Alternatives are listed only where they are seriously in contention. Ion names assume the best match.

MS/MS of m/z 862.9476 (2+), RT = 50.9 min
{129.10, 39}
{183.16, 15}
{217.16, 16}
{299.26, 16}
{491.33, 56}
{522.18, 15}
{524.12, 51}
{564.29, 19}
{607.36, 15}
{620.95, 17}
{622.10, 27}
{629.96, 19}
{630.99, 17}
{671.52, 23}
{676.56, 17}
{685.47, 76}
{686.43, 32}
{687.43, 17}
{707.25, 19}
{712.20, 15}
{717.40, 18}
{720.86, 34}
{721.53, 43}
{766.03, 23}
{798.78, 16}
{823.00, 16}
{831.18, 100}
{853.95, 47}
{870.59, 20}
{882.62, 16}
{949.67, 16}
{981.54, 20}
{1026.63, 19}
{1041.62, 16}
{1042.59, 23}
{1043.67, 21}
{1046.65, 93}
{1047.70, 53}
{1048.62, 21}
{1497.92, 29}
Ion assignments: 129.10 y1-H2O, 299.26 b3, 491.33 y4, 671.52 a7, 853.95 parent-H2O 2+, 1026.63 y8, 1497.92 y13
Proposed peptide: KVAETAVQM(ox)FITQDK (90%)
Calculated mass: 1723.8815 Da
Precursor error: -0.5 ppm
Share of listed intensity explained: 20%
Organism: Toxoplasma gondii
Order not shown by the fragments: K1-V2, E4-V7, Q8-I11, T12-K15

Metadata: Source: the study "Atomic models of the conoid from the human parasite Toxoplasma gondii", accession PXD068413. The material is from Toxoplasma gondii. Isolated conoid preparation run on 12% Bis-Tris SDS-PAGE, lanes cut into three sections and pooled, in-gel trypsin digestion; 2 h gradient on C18 CSH nanocolumn, Orbitrap Eclipse OT-IT-HCD. The proteins underwent trypsin digestion. Spectra from Orbitrap Eclipse. Expect fragment mass errors of up to 0.5 m/z.